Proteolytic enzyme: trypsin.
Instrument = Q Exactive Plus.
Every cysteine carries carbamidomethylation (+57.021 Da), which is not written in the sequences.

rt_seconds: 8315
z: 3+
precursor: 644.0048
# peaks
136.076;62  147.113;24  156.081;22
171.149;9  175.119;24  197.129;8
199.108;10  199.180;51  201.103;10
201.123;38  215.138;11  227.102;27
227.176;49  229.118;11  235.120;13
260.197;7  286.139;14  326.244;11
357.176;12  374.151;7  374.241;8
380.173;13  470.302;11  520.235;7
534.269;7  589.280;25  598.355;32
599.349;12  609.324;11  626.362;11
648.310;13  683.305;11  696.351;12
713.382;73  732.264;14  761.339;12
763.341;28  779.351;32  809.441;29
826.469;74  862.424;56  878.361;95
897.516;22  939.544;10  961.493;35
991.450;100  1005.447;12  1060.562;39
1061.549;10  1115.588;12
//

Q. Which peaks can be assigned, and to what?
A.
147.113: y1
199.180: int. IL-CO
201.123: a2
227.176: int. IL
229.118: b2
260.197: y2
357.176: int. LEN
374.241: y3
470.302: b4
534.269: y4
599.349: b5
648.310: y5
696.351: b6-NH3
713.382: b6
763.341: y6
809.441: b7-NH3
826.469: b7
878.361: y7
939.544: b8
991.450: y8

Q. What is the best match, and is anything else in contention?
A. DLKLENILLDDNCNIK
Certainty: firm

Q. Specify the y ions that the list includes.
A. y1, y2, y3, y4, y5, y6, y7 and y8.